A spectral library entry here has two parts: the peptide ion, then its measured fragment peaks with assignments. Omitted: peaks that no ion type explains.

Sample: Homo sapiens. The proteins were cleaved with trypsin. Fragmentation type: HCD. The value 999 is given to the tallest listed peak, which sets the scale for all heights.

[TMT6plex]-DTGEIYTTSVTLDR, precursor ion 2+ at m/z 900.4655
    136.076|542 (imm. Y)
    175.119|999 (y1)
    230.170|888 (cleaved tag)
    345.198|787 (b1)
    418.247|176 (a2)
    604.311|165 (a4)
    632.310|585 (b4)
    745.396|441 (b5)
    891.458|183 (precursor-H2O^2)
    908.457|283 (b6)
    1009.502|139 (b7)
    1055.537|298 (y9)
    1168.611|109 (y10)
    1179.569|120 (b9-H2O)
    1455.735|330 (y13)
Estimated confidence: 99%

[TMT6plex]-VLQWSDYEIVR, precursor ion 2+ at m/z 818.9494
    112.087|42 (imm. R-NH3)
    136.076|457 (imm. Y)
    158.092|100 (y1-NH3)
    159.092|132 (imm. W)
    175.119|613 (y1)
    214.155|37 (int(LQ-CO))
    230.170|999 (cleaved tag)
    242.150|93 (int(LQ))
    257.161|126 (y2-NH3)
    274.188|93 (y2)
    293.113|107 (int(YE))
    301.244|387 (a1)
    329.239|457 (b1)
    370.245|38 (y3-NH3)
    387.271|139 (y3)
    406.198|39 (int(YEI))
    414.329|40 (a2)
    442.323|234 (b2)
    495.174|50 (int(SDYE))
    542.386|58 (a3)
    570.381|306 (b3)
    679.378|673 (y5)
    728.469|45 (a4)
    756.462|100 (b4)
    794.406|53 (y6)
    809.940|40 (precursor-H2O^2)
    843.494|61 (b5)
    881.439|140 (y7)
    958.521|384 (b6)
    1067.515|207 (y8)
    1093.596|39 (a7)
    1121.582|110 (b7)
    1178.552|82 (y9-NH3)
    1195.574|159 (y9)
    1250.625|255 (b8)
    1308.659|357 (y10)
Estimated confidence: 99%